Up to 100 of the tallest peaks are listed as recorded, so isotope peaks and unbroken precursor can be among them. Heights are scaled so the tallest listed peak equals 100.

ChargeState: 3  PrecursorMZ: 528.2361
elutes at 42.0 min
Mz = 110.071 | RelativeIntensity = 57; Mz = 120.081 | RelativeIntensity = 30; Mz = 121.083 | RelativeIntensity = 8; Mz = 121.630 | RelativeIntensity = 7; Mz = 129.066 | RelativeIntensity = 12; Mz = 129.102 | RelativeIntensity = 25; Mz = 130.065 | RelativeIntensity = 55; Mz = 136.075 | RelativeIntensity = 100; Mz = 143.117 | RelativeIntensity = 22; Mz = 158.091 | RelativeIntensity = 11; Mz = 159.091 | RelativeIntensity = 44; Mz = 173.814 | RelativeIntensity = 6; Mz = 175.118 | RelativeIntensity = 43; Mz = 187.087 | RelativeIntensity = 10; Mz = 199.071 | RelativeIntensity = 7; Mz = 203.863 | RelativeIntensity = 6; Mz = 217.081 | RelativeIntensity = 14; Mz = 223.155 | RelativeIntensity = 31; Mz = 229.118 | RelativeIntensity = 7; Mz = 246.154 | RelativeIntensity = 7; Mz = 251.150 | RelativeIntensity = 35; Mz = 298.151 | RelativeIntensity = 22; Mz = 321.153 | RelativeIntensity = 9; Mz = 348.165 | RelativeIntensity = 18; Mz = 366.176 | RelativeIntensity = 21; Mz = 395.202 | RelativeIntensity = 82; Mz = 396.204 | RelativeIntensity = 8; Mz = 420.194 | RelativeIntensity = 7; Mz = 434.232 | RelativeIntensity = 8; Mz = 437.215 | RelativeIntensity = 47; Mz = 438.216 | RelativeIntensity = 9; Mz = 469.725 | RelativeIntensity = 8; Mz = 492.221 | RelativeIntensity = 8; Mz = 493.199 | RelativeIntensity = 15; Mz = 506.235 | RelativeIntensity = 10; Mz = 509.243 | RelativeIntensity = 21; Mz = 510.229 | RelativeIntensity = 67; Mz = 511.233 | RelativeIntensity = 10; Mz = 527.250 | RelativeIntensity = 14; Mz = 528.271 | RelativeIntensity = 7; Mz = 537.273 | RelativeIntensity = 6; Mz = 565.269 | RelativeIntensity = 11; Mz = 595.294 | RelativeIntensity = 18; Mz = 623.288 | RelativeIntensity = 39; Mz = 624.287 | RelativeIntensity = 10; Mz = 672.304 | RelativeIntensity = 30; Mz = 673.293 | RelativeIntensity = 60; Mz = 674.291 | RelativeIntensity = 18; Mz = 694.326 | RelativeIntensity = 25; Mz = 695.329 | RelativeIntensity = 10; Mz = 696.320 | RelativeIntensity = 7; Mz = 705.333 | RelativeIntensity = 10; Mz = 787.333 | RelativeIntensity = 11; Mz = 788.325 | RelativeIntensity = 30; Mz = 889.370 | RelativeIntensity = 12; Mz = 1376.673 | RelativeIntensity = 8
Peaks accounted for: 175.118: y1 +R | 395.202: y3 +GY | 510.229: y4 +N[Deamidated] | 673.293: y5 +Y | 788.325: y6 +D | 889.370: y7 +T | 251.150: b2 +HL | 366.176: b3 +D | 437.215: b4 +A | 623.288: b5 +W | 694.326: b6 +A | 158.091: y1-NH3 | 321.153: y2-NH3 | 492.221: y4-H2O | 493.199: y4-NH3 | 348.165: b3-H2O | 223.155: a2 | 595.294: a5 | 199.071: TD-H2O internal | 217.081: TD internal | 229.118: LD internal | 110.071: imm H | 136.075: imm Y | 159.091: imm W | 396.204: y3 iso1 | 438.216: b4 iso1 | 511.233: y4 iso1 | 624.287: b5 iso1 | 674.291: y5 iso1 | 695.329: b6 iso1
Interpretation: HLDAWATDYN[Deamidated]GYR, 98%
Precursor mass error: +1.0 ppm
Intensity explained: 70%
Cleavages seen: 10 of 12
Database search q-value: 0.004
Observed mass: 1581.686 Da
Stretches of unproven order: H1-L2, G11-Y12

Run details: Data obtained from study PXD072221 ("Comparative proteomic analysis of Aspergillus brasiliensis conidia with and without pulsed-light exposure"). The sample comes from Aspergillus brasiliensis CBS 101740. Recorded for this sample: strain: CBS 101740; material: conidia; treatment: pulsed light; dose: 1.24 J/cm2. Peptides were generated by digestion with trypsin. Instrument | Q Exactive HF.